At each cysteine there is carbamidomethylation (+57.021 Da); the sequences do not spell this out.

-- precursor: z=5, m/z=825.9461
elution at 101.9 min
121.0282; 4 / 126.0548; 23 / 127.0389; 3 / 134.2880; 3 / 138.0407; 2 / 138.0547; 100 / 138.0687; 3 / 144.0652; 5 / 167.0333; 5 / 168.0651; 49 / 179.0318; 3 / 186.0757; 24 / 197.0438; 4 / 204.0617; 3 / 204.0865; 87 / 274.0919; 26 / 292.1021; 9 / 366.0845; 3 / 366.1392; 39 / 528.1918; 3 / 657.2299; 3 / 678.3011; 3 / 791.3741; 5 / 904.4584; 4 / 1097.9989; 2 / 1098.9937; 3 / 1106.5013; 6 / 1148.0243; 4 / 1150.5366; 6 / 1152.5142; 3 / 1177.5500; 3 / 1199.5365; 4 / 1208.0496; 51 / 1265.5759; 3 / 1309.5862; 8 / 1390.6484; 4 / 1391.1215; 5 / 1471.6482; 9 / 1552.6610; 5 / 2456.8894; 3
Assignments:
| m/z | ion |
|---|---|
| 138.0547 | HexNAc fragment |
| 144.0652 | HexNAc fragment |
| 168.0651 | HexNAc-2H2O |
| 186.0757 | HexNAc-H2O |
| 204.0865 | HexNAc |
| 274.0919 | NeuAc-H2O |
| 292.1021 | NeuAc |
| 366.1392 | HexHexNAc |
| 528.1918 | Hex2HexNAc |
| 657.2299 | HexHexNAcNeuAc |
| 791.3741 | b8 |
| 904.4584 | b9 |
| 1106.5013 | Y0++ |
| 1150.5366 | b11 |
| 1177.5500 | y11 |
| 1208.0496 | Y1++ |
| 1309.5862 | Y2++ |
| 1390.6484 | Y3++ |
| 1471.6482 | Y4++ |
| 1552.6610 | Y5++ |
Possible sequences:
* YRGTAGNALMDGASQLMGEN(HexNAc4Hex5NeuAc1)R [highly likely, 90%]
PTMs: an N-glycan of composition HexNAc4Hex5NeuAc1 on N20
Monoisotopic mass: 4124.6931 Da
Precursor mass error: +0.2 ppm
Bonds covered: 4 of 20
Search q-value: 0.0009
Taxon: Homo sapiens

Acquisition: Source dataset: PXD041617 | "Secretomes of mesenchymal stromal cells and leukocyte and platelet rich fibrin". Species of origin: Homo sapiens. Conditions of this sample: material: L-PRF conditioned medium; extract: conditioned medium, 3 kDa ultrafiltration. The proteins underwent trypsin digestion. The spectra come from LTQ Orbitrap Elite, and fragmentation was by HCD.